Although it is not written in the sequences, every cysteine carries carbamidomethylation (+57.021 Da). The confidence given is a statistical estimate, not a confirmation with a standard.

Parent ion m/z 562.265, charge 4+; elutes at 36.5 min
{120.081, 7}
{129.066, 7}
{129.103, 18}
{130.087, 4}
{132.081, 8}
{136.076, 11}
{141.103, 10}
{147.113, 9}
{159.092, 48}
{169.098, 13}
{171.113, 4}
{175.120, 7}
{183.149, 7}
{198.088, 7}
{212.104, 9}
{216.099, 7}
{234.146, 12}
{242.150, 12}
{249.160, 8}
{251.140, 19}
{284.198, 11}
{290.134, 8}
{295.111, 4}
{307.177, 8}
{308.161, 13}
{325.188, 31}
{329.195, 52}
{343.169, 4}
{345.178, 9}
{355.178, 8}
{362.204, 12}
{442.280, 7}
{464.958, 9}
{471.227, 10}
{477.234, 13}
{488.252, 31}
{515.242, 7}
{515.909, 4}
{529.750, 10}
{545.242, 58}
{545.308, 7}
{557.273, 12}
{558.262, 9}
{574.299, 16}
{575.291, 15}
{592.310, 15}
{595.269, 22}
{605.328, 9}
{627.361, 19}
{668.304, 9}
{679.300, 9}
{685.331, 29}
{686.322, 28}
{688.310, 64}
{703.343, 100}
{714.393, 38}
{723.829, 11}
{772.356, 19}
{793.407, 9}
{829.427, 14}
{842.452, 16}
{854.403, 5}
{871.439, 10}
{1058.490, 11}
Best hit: NPIYSQPAWMNDSHKDQSK
Match probability: 0.99
Elemental formula: C97H144N28O32S
Protein's organism: Homo sapiens
Observed mass: 2245.031 Da
Interpreted peaks:
703.343,b6
688.310,y11 2+
159.092,W immonium
325.188,b3
488.252,b4
685.331,b6-H2O
686.322,b6-NH3
595.269,y10 2+
772.356,y13 2+
129.103,y1-H2O
575.291,b5
829.427,y7
308.161,b3-NH3
169.098,int. PA
477.234,y4
362.204,y3
557.273,b5-H2O
234.146,y2
1058.490,y9
136.076,Y immonium
723.829,y12 2+
471.227,b4-NH3
141.103,int. PA-CO
529.750,y9 2+
871.439,b8
212.104,b2
147.113,y1
558.262,b5-NH3
605.328,y5
345.178,y3-NH3
679.300,y11-H2O 2+
307.177,b3-H2O
355.178,int. PAW
515.242,y13 3+
198.088,int. SQ-H2O
216.099,int. SQ
854.403,b8-NH3
130.087,y1-NH3

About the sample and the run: The sample was obtained from Homo sapiens. Proteolysis: trypsin. Tandem mass spectra were obtained by HCD.